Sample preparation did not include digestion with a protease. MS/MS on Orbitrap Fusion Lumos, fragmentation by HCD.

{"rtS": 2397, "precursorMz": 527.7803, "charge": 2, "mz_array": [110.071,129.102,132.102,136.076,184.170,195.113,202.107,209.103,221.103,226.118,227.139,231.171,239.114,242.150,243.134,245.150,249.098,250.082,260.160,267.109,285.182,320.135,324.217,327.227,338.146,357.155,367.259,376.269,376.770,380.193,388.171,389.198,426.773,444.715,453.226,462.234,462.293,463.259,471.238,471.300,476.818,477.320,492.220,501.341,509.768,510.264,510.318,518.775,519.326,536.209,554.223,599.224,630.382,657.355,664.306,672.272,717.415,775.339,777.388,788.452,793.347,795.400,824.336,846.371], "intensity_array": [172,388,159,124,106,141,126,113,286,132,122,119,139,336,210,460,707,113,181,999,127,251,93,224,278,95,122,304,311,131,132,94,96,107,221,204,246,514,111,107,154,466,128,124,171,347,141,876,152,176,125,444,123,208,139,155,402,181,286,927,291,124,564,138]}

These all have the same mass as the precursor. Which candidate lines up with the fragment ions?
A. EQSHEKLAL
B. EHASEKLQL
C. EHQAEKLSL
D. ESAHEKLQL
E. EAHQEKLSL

Option B. Matched b and y ion counts: 3 for A, 12 for B, 5 for C, 8 for D and 5 for E.

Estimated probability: 0.99
Explained peaks: 132.102: y1, 260.160: y2, 501.341: y4, 630.382: y5, 717.415: y6, 788.452: y7, 463.259: y8++, 267.109: b2, 338.146: b3, 554.223: b5, 795.400: b7, 462.234: b8++, 242.150: y2-H2O, 243.134: y2-NH3, 249.098: b2-H2O, 320.135: b3-H2O, 536.209: b5-H2O, 664.306: b6-H2O, 777.388: b7-H2O, 389.198: b7-H2O++, 453.226: b8-H2O++, 239.114: a2, 518.775: precursor-H2O++, 209.103: int HA, 110.071: immonium H